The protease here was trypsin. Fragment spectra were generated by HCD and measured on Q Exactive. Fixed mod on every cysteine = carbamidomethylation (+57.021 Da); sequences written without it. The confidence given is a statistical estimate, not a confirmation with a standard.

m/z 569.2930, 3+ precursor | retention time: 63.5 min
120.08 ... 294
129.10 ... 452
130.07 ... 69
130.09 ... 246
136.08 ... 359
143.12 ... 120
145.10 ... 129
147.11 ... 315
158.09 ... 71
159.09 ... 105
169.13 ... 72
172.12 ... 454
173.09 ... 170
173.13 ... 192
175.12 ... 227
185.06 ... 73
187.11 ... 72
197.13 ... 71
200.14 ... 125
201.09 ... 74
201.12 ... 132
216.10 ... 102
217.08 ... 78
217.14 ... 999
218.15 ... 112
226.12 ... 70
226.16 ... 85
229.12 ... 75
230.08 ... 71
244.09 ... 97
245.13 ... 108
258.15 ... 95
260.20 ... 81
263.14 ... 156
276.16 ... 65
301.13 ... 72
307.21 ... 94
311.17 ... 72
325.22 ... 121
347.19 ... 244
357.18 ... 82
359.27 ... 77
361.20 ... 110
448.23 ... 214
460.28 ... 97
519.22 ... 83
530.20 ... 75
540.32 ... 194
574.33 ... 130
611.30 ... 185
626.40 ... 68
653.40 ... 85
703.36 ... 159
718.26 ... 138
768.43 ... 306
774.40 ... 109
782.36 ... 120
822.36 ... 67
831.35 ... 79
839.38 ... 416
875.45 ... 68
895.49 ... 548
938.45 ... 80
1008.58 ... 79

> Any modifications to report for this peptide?
Nope.

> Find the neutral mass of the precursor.
Neutral mass = 3 × (m/z − 1.00728) = 1704.857 Da.

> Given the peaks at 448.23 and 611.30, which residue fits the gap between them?
Peak-to-peak difference 163.07; matches tyrosine (Y), residue mass 163.06.

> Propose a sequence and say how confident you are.
KPVSQLDVGGNYSWR, 99%

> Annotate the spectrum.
{"Imm-Y": 136.08, "y1-17": 158.09, "Imm-W": 159.09, "y1": 175.12, "b2": 226.16, "b3-18": 307.21, "b3": 325.22, "internal QLD": 357.18, "y2": 361.20, "y3": 448.23, "b5": 540.32, "y4": 611.30, "b6": 653.40, "b7": 768.43, "y6": 782.36, "y7-17": 822.36, "y7": 839.38, "y8": 938.45}

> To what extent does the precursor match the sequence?
That is an error of -0.7 ppm, since the calculated m/z is 569.2934.

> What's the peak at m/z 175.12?
Ion: y1. m/z: 175.12. Corresponds to the last residue (R), charge 1+.